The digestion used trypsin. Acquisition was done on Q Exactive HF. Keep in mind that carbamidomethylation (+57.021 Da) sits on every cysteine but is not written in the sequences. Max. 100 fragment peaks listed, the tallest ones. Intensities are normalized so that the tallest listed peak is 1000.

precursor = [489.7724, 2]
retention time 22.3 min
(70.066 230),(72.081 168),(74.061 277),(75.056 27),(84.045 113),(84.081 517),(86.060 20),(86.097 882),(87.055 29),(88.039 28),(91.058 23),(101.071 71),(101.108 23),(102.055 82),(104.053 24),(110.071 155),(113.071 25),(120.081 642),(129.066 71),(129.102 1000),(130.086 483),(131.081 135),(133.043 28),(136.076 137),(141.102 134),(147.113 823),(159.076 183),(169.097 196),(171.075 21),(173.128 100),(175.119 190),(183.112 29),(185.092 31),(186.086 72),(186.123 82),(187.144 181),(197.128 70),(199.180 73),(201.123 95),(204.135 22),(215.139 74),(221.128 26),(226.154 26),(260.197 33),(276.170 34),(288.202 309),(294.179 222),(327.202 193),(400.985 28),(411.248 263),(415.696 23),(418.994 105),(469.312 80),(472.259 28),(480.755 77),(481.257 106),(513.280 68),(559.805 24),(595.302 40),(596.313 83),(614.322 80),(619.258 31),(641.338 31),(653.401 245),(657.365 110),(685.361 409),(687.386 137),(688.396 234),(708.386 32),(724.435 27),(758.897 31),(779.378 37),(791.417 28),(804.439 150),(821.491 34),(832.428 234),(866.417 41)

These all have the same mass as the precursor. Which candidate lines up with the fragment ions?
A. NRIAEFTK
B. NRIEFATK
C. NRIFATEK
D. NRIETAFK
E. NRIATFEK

Option D, NRIETAFK. The counts of b and y ions that match are 4 for A, 5 for B, 4 for C, 8 for D and 4 for E.

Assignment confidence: almost certain
Identified fragments: 74.061: Imm-T | 84.045: Imm-E-H2O | 84.081: Imm-K-NH3 | 86.097: Imm-L/I | 87.055: a1 | 101.108: Imm-K | 102.055: Imm-E | 120.081: Imm-F | 129.102: y1-H2O | 130.086: y1-NH3 | 147.113: y1 | 276.170: y2-H2O | 294.179: y2 | 481.257: precursor-NH3++ | 513.280: b4 | 595.302: y5 | 596.313: b5-H2O | 614.322: b5 | 657.365: a6 | 685.361: b6 | 708.386: y6 | 832.428: b7